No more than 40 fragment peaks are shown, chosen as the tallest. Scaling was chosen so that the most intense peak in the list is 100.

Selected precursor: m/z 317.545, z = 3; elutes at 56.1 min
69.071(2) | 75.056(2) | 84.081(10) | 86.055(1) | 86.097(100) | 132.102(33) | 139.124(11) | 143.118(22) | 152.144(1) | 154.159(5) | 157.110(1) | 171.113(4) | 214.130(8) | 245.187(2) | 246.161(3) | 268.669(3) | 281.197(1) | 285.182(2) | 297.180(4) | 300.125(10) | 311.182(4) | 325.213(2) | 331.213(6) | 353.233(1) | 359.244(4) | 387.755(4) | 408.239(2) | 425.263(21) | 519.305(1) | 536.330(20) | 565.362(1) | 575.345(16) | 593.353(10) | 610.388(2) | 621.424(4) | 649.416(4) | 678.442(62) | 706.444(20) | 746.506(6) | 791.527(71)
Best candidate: RGPPKGILL, probability 99%
Chemical formula: C44H79N13O10 | Calculated mass: 949.6073 Da | Explained intensity: 66% | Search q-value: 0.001 | Protein match: Fidgetin-like protein 1 (FIGNL1, Q6PIW4)
Ions assigned:
86.10: imm(L/I)
678.44: a7
132.10: y1
143.12: int(GI-CO)
536.33: b5
706.44: b7
575.35: b6-H2O
84.08: imm(K-NH3)
593.35: b6
214.13: b2
311.18: b3
297.18: b6 2+
171.11: int(GI)
268.67: b5 2+
408.24: b4
245.19: y2
519.31: b5-NH3
565.36: a6

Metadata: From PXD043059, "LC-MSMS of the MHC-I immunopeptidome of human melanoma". Sample: Homo sapiens. The sample: extract: MHC class I immunoprecipitated peptides. No protease step here; the peptides were measured undigested. Instrument = orbitrap.